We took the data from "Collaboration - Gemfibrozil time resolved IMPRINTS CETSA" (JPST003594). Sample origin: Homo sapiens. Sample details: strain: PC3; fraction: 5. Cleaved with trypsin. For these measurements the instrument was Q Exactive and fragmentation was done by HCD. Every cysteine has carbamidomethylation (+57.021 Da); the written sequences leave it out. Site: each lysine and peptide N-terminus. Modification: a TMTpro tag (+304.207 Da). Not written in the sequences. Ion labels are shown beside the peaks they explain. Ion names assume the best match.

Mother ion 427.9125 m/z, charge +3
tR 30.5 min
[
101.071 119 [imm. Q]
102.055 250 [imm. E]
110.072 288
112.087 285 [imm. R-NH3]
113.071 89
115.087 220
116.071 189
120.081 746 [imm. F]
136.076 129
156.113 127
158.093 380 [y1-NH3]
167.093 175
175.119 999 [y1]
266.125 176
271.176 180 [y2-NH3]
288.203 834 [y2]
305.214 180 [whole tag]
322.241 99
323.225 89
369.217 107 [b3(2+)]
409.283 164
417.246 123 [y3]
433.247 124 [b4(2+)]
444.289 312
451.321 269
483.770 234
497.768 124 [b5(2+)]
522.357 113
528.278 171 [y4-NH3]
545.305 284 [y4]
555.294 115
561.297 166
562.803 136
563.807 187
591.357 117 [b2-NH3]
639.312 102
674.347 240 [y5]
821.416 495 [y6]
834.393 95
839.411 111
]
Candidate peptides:
- RFEQELR (almost certain)
Mods: only the fixed ones
Calculated monoisotopic mass: 1280.7162 Da
Precursor mass error: -0.4 ppm
Cleavages seen: 6 of 6
From protein: Laminin subunit alpha-5 (LAMA5, O15230)
Protein positions: 2965-2971
Measured neutral mass: 1280.716 Da
Stretches of unproven order: none